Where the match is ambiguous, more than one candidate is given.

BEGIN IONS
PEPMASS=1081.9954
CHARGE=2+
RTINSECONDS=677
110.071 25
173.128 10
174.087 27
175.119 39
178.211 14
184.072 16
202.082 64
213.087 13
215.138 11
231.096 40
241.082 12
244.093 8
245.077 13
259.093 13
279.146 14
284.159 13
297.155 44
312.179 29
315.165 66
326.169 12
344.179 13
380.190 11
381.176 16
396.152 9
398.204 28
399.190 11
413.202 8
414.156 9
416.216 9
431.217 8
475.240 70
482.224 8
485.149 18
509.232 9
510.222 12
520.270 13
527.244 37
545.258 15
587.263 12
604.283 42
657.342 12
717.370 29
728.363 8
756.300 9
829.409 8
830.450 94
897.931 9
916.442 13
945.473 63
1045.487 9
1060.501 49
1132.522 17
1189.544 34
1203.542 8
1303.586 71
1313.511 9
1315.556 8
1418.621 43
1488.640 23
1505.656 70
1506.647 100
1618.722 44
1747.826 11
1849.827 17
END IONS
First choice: NSITEISDNEDDLLEYHR [almost certain, 99%]
PTMs: none
Molecular formula: C90H139N25O37
Calculated mass: 2161.9764 Da
Intensity explained: 79%
Bond coverage: 16 of 17
Neutral mass: 2161.976 Da
Order not shown by the fragments: N1-S2
Annotation:
- imm H, 110.071
- a2, 174.087
- y1, 175.119
- b2-H2O, 184.072
- b2, 202.082
- TE-H2O internal, 213.087
- IT internal, 215.138
- TE internal, 231.096
- NE internal, 244.093
- ED internal, 245.077
- b3-H2O, 297.155
- y2, 312.179
- b3, 315.165
- ITE-H2O internal, 326.169
- ITE internal, 344.179
- b4-H2O, 398.204
- b4-NH3, 399.190
- b4, 416.216
- y3, 475.240
- b5-H2O, 527.244
- b5, 545.258
- y4-NH3, 587.263
- y4, 604.283
- y5, 717.370
- y6, 830.450
- y7, 945.473
- y8, 1060.501
- y9, 1189.544
- y10, 1303.586
- y11, 1418.621
- y12-NH3, 1488.640
- y12, 1505.656
- y12 iso1, 1506.647
- y13, 1618.722

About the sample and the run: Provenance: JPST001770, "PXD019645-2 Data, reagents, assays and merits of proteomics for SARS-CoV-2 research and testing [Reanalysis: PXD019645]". Digested with trypsin. Instrument: Orbitrap Fusion Lumos.